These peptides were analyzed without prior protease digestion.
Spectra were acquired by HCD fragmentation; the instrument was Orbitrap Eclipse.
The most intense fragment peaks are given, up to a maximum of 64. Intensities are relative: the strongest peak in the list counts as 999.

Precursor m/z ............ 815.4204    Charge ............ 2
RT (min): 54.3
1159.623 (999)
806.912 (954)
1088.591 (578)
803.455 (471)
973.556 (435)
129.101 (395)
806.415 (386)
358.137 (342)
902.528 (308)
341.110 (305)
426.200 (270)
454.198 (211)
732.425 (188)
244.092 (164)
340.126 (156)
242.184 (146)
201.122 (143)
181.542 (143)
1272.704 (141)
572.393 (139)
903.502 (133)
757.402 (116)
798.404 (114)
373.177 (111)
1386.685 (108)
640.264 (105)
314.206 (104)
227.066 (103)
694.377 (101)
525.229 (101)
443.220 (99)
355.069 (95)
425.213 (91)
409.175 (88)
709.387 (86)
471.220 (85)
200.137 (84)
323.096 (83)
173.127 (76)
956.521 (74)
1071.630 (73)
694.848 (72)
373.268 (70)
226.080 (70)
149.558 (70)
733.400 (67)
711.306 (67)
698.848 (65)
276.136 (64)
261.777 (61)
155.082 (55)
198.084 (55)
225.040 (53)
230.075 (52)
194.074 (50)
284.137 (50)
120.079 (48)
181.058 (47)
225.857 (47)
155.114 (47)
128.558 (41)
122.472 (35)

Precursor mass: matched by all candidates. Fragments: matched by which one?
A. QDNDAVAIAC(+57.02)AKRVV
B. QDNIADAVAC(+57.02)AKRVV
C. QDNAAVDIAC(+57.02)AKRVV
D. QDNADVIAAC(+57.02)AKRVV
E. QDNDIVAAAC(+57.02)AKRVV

B, QDNIADAVAC(+57.02)AKRVV. Per candidate, the matched b and y ions number 6 for A, 11 for B, 6 for C, 6 for D and 6 for E.

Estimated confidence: 0.99
Peak labels: 1159.623 = y11; 806.912 = p-NH3++; 1088.591 = y10; 803.455 = y7; 973.556 = y9; 806.415 = p-H2O++; 358.137 = b3; 902.528 = y8; 341.110 = b3-NH3; 454.198 = b4-NH3; 732.425 = y6; 244.092 = b2; 340.126 = b3-H2O; 1272.704 = y12; 572.393 = y5; 640.264 = b6-NH3; 227.066 = b2-NH3; 525.229 = b5-NH3; 471.220 = b4; 200.137 = internal AK; 956.521 = y9-NH3; 226.080 = b2-H2O; 711.306 = b7-NH3; 698.848 = b13-NH3++; 230.075 = internal DN